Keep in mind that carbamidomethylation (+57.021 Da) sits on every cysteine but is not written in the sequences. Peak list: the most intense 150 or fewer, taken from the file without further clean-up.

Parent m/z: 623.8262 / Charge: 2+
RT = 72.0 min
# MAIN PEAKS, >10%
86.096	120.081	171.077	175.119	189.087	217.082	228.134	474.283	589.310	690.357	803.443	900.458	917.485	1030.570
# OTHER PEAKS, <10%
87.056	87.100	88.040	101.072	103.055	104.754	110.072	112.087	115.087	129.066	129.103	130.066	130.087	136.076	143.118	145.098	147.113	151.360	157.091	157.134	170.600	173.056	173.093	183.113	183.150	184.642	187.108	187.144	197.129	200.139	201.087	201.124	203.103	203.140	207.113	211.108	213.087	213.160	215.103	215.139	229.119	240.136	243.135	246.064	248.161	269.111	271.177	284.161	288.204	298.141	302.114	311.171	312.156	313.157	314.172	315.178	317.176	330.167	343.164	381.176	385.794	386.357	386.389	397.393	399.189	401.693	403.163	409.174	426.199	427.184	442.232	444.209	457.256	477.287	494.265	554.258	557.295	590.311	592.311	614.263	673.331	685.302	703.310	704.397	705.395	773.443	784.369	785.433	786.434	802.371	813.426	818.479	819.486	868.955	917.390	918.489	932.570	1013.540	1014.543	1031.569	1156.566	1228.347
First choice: TDLNITDWLR
Confidence: secure, 99%
Next best: none close
Formula: C55H87N15O18
Theoretical neutral mass: 1245.6354 Da
Precursor error: +2.0 ppm
Cleavages seen: 8 of 9
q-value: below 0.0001
Assignments:
y1	175.119
y2	288.204
y3	474.283
y4	589.310
y5	690.357
y6	803.443
y7	917.485
y8	1030.570
b2	217.082
b3	330.167
b4	444.209
b5	557.295
y2-NH3	271.177
y3-NH3	457.256
y5-NH3	673.331
y6-H2O	785.433
y7-NH3	900.458
y8-NH3	1013.540
b3-H2O	312.156
b4-H2O	426.199
b4-NH3	427.184
a2	189.087
internal-IT-CO	187.144
internal-IT-H2O	197.129
internal-LN-CO	200.139
internal-DL-CO	201.124
internal-IT	215.139
internal-LN	228.134
internal-DL	229.119
internal-DW	302.114
internal-DLN	343.164
internal-TDW	403.163
L/I immonium	86.096
N immonium	87.056
D immonium	88.040
R-NH3 immonium	112.087
L/I immonium isotope	87.100
b3-H2O isotope	313.157
y4 isotope	590.311
y6-H2O isotope	786.434
y7 isotope	918.489
y8-NH3 isotope	1014.543
y8 isotope	1031.569

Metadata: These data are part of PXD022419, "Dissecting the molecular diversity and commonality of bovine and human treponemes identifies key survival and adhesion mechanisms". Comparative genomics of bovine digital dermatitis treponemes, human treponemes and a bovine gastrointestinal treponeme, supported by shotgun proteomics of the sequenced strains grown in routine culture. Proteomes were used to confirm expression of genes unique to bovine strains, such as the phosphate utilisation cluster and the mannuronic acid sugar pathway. Sample conditions: organism: Treponema phagedenis; material: cell pellet. Protein cleavage by trypsin. Acquired on Q Exactive.